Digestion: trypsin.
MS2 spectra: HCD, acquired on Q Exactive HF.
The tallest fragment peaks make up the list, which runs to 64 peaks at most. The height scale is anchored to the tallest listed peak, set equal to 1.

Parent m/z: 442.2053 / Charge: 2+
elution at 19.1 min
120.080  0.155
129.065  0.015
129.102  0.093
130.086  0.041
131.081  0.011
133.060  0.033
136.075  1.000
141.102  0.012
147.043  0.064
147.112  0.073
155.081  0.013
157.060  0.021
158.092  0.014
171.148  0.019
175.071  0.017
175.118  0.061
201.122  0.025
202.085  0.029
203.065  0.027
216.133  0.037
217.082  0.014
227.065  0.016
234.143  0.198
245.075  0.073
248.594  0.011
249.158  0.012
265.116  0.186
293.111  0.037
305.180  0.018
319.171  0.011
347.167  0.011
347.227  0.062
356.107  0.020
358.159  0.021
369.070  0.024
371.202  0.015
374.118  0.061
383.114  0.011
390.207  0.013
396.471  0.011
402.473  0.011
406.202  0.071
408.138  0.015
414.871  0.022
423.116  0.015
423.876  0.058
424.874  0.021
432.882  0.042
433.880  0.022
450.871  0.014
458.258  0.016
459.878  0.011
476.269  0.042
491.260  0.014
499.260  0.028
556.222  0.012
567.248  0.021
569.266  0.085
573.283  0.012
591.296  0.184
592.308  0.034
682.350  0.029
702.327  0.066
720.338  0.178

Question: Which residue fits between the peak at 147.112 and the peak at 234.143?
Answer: Subtraction gives 87.031, which matches the residue mass of serine (S) (87.032).

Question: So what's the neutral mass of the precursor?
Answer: From (m/z − 1.00728) × 2 we get 882.396 Da.

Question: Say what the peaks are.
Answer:
147.112,y1
234.143,y2
347.227,y3
476.269,y4
591.296,y5
720.338,y6
293.111,b2
408.138,b3
129.102,y1-H2O
130.086,y1-NH3
216.133,y2-H2O
458.258,y4-H2O
573.283,y5-H2O
702.327,y6-H2O
265.116,a2
201.122,internal-IS
217.082,internal-ED-CO
227.065,internal-ED-H2O
245.075,internal-ED
356.107,internal-EDE-H2O
358.159,internal-DEI
374.118,internal-EDE
136.075,immonium Y

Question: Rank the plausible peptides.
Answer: YEDEISK
Probability correct: 0.99
Lower-ranked matches: n/a
Another precursor seems to contribute: SDLYSSGR (2+), giving y1 175.118, b2 203.065, y3 319.171, y4 406.202, y5 569.266, y6 682.350